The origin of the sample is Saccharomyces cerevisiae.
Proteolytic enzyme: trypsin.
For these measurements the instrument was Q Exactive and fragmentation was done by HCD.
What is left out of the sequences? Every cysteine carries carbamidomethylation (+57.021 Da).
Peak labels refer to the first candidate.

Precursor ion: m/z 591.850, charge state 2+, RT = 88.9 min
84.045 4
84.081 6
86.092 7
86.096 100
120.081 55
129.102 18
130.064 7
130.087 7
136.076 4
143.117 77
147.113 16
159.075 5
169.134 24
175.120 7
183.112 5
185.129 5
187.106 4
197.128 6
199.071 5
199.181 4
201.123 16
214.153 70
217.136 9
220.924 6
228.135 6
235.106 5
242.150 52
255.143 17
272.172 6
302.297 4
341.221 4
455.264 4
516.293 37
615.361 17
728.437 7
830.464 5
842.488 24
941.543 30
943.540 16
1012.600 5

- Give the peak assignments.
  y1 175.120
y2 272.172
y6 728.437
y7 842.488
y8 941.543
b2 242.150
b3 341.221
b4 455.264
y2-NH3 255.143
a2 214.153
QV internal 228.135
Imm-Q-NH3 84.045
Imm-K-NH3 84.081
Imm-L/I 86.096

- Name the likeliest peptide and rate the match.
  LQVNKLQSPR
ID confidence: high

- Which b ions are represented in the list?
  b2, b3 and b4.

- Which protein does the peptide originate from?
  ATP-dependent DNA helicase MER3 (HFM1, P51979), residues 894 to 903.